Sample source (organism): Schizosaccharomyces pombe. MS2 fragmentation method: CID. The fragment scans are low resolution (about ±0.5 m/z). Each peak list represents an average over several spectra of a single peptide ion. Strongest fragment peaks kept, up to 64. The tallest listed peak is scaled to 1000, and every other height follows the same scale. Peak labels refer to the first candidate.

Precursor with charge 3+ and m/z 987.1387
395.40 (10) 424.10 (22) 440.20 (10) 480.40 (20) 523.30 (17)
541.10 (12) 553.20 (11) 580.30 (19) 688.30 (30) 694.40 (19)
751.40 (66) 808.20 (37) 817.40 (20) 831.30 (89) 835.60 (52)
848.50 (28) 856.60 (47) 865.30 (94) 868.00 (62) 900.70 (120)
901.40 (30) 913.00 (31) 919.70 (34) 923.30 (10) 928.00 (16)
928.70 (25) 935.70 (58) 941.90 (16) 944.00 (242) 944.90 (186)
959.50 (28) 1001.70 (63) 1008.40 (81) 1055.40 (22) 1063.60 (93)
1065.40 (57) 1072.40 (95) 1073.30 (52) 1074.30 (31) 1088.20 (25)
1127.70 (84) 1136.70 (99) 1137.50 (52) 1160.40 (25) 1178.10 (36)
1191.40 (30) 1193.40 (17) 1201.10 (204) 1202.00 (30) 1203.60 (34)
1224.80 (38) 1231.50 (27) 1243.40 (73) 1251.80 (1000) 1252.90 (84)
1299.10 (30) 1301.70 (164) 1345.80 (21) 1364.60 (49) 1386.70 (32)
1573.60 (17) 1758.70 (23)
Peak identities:
* 831.30 = y7+
* 959.50 = y8+ +K
* 480.40 = y8++
* 1386.70 = y12+
* 751.40 = y13++ +D
* 808.20 = y14++ +I
* 865.30 = y15++ +N
* 900.70 = y16++ +A
* 944.00 = y17++ +S
* 1008.40 = y18++ +Q
* 1072.40 = y19++ +Q
* 1136.70 = y20++ +E
* 1201.10 = y21++ +E
* 1251.80 = y22++ +T
* 868.00 = y23+++ +V
* 688.30 = b7+
* 817.40 = b8+ +E
* 1160.40 = b11+ +QQS
* 1231.50 = b12+ +A
* 1573.60 = b15+ +NID
* 1758.70 = b17+ +GQ
* 1178.10 = b22++
* 1299.10 = b24++ +IE
* 1127.70 = y20-H2O++
* 1055.40 = b10-H2O+
* 1203.60 = a12+
Putative peptide: GDVSVTEEQQSANIDGQLEKPEIEESK (99%)
Mods: none; Formula: C122H199N33O52; From protein: ATP-dependent helicase fft2 (fft2, O74842); Location: 1227-1253; Protein's organism: Schizosaccharomyces pombe; Stretches of unproven order: G1-S4, G16-Q17, L18-E19, P21-E22, I23-E24, E25-K27